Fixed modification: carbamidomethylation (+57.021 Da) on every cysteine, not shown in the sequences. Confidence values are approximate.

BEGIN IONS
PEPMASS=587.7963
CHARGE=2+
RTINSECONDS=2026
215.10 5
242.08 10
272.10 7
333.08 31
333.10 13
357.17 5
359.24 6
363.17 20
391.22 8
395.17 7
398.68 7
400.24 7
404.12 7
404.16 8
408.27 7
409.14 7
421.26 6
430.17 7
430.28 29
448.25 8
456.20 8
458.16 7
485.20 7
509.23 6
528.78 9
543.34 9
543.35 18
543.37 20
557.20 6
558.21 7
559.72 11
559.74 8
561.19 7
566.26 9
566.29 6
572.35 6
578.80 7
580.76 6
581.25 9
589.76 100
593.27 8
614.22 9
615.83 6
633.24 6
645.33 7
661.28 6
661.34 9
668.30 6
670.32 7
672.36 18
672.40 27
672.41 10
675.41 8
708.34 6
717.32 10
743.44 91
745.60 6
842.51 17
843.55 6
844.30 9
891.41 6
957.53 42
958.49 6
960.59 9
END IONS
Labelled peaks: 359.24 is y3; 430.28 is y4; 543.37 is y5; 672.40 is y6; 743.44 is y7; 842.51 is y8; 957.53 is y9; 333.08 is b3; 614.22 is b6-H2O; 578.80 is parent-H2O++
Proposed peptides:
1. GCDVAEIAALR [99%]
Calculated mass: 1173.5812 Da
Species: Caulobacter vibrioides
Observed mass: 1173.578 Da
Residues whose order the peaks leave open: G1-C2, A9-R11

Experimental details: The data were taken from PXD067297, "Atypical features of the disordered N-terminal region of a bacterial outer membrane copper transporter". Source organism: Caulobacter vibrioides NA1000. Conditions of this sample: strain: NA1000; medium: PYE. The sample was digested using trypsin. Measurements were performed with timsTOF Pro as the instrument.